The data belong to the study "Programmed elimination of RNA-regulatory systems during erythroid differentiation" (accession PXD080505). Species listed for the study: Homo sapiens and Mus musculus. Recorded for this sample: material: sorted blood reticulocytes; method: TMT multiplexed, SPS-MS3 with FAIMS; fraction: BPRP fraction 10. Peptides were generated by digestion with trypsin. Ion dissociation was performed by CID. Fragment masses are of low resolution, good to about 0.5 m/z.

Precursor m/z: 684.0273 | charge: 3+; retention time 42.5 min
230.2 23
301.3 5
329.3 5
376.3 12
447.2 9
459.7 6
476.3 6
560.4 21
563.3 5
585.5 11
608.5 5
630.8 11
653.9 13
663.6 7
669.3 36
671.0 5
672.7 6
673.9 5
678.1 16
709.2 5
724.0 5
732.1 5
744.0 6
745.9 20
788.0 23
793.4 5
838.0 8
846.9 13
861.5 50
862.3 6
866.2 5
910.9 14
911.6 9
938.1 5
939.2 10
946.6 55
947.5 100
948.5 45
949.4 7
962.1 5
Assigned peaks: y1 +K[TMT6plex] (376.3), y2 +A (447.2), y3 +L (560.4), y9^2 (608.5), y11^2 +NS (709.2), y13^2 +SA (788.0), y14^2 +F (861.5), b1 +[TMT6plex]-V (329.3), b2 +F (476.3), b3 +S (563.3), b12^2 (745.9), b14^2 +LA (838.0), b13-H2O^2 (793.4), a1 (301.3), prec-H2O^3 (678.1)
Proposed peptides:
1. [TMT6plex]-VFSANSTAAC[Carbamidomethyl]TELAK[TMT6plex], carrying a sodium ion in place of a proton (+21.982 Da) at an undetermined site | highly likely, 90%